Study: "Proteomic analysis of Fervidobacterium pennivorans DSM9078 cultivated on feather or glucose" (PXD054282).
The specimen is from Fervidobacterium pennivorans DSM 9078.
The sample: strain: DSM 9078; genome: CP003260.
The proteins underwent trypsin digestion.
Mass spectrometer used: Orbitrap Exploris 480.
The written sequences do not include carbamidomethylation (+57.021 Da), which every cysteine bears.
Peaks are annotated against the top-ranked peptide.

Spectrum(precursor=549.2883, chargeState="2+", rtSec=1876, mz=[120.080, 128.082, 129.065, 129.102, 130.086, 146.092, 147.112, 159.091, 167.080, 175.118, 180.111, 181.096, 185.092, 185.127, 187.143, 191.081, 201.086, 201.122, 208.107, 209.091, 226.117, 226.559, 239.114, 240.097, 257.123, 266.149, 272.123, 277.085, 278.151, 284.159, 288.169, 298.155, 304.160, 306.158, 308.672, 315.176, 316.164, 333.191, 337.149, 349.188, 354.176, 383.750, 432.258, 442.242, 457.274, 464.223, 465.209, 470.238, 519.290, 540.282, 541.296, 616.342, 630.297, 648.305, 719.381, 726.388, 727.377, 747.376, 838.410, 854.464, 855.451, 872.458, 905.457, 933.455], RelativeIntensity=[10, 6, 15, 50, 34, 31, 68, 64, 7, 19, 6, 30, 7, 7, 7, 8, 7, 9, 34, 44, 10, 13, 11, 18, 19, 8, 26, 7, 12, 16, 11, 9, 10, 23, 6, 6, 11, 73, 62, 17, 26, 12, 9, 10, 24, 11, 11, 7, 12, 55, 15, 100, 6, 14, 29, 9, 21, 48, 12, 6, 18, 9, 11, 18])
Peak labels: y_1 +K at 147.112, y_2 +W at 333.191, y_3 +V at 432.258, y_4 +S at 519.290, y_5 +P at 616.342, y_5(2+) at 308.672, y_7 +QQ at 872.458, b_2 +QP at 226.117, b_3 +Q at 354.176, y_1-H2O at 129.102, y_1-NH3 at 130.086, y_2-NH3 at 316.164, y_6-H2O at 726.388, y_6-NH3 at 727.377, b_2-H2O at 208.107, b_2-NH3 at 209.091, b_3-NH3 at 337.149, b_4-H2O at 464.223, b_4-NH3 at 465.209, b_6-H2O at 648.305, b_7-H2O at 747.376, b_8-H2O at 933.455, precursor-H2O(2+) at 540.282, PS-H2O internal at 167.080, PS internal at 185.092, QQ internal at 257.123, PSV-H2O internal at 266.149, PSV internal at 284.159, PSVW internal at 470.238, Imm-W at 159.091
Peptide matches:
#1 QPQQPSVWK, confident
PTMs: none; Chemical formula: C50H76N14O14; Precursor mass error: -4.1 ppm; Explained intensity: 65%; Backbone bonds with an ion: 7 of 8; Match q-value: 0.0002; Protein: Rad50/SbcC-type AAA domain-containing protein (Ferpe_1043, H9UCA7); Location: 442-450